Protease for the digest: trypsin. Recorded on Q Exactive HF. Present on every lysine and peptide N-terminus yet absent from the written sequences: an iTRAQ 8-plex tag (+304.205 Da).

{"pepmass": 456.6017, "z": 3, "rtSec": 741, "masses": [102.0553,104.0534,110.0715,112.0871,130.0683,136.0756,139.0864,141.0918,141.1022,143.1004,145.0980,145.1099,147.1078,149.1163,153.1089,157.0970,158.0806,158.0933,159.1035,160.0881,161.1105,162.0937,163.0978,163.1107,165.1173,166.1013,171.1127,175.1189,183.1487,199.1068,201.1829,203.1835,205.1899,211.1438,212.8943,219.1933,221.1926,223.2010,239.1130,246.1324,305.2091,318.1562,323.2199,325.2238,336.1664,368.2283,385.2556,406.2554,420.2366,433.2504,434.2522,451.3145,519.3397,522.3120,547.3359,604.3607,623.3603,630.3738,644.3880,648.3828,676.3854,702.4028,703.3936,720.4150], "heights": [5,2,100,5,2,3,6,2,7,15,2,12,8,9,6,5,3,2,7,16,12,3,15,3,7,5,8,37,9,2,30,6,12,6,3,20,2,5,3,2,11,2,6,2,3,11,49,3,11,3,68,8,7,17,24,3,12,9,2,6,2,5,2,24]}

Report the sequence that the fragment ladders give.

For precursor m/z 456.6017 and charge 3+: neutral mass 1366.783 Da.

Stepping through the y ions from the C-terminus, beginning from water plus a proton (19.018):
y1 175.1189: +156.1011 = R
y3 385.2556: +210.1367 = possibly L/I + P
y4 522.3120: +137.0564 = H
y5 623.3603: +101.0483 = T
y6 720.4150: +97.0547 = P
Delta mass, final y ion to intact peptide (MH+): 647.38 = a gap of unknown composition

b ladder, read from the N-terminal end, beginning with a proton (1.007):
b1 434.2522: +433.2449 = E with the terminal +304.21
b2 547.3359: +113.0837 = L/I
b3 648.3828: +101.0469 = T

Partial sequence: ELTPTH<gap 210.1367>R. Each L may be isoleucine.

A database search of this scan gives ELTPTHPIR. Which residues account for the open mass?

210.1367 Da is PI, whose residues add up to 210.137.
Whole peptide: calculated 1366.788 Da, measured 1366.783.

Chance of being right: 99%
What each peak is:
  102.0553 imm(E)
  110.0715 imm(H)
  112.0871 imm(R-NH3)
  158.0933 y1-NH3
  171.1127 int. TP-CO
  175.1189 y1
  183.1487 int. PI-CO
  199.1068 int. TP
  211.1438 int. PI
  239.1130 int. TH
  305.2091 intact tag
  318.1562 int. PTH-H2O
  336.1664 int. PTH
  368.2283 y3-NH3
  385.2556 y3
  406.2554 a1
  434.2522 b1
  519.3397 a2
  522.3120 y4
  547.3359 b2
  623.3603 y5
  630.3738 b3-H2O
  648.3828 b3
  702.4028 y6-H2O
  703.3936 y6-NH3
  720.4150 y6